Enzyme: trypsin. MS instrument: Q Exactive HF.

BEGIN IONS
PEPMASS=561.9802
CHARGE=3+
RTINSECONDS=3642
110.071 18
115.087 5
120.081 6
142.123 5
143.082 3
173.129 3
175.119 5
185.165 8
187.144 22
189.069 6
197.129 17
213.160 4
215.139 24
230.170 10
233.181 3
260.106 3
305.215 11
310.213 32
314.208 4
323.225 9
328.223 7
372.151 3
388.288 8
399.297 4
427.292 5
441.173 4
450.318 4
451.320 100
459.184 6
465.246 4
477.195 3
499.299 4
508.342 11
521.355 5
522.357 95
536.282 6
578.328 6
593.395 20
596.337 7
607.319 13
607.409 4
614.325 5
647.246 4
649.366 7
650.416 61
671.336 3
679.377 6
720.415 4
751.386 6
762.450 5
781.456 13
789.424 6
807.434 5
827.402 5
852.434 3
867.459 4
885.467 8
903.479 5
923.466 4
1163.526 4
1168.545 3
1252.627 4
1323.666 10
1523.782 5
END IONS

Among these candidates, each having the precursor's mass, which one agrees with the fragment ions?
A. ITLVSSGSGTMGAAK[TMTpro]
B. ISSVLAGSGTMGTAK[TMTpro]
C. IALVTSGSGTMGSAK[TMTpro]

Result: A, ITLVSSGSGTMGAAK[TMTpro]. Totals of matched b and y ions: 9 for A, 3 for B and 2 for C.

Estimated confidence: confident
Annotated peaks:
m/z 451.320: y1
m/z 522.357: y2
m/z 593.395: y3
m/z 650.416: y4
m/z 781.456: y5
m/z 215.139: b2
m/z 328.223: b3
m/z 427.292: b4
m/z 903.479: b10
m/z 197.129: b2-H2O
m/z 310.213: b3-H2O
m/z 885.467: b10-H2O
m/z 187.144: a2
m/z 399.297: a4
m/z 115.087: int(AA-CO)
m/z 143.082: int(AA)
m/z 185.165: int(LV-CO)
m/z 189.069: int(MG)
m/z 213.160: int(LV)
m/z 260.106: int(MGA)
m/z 314.208: int(TLV)
m/z 305.215: tag ion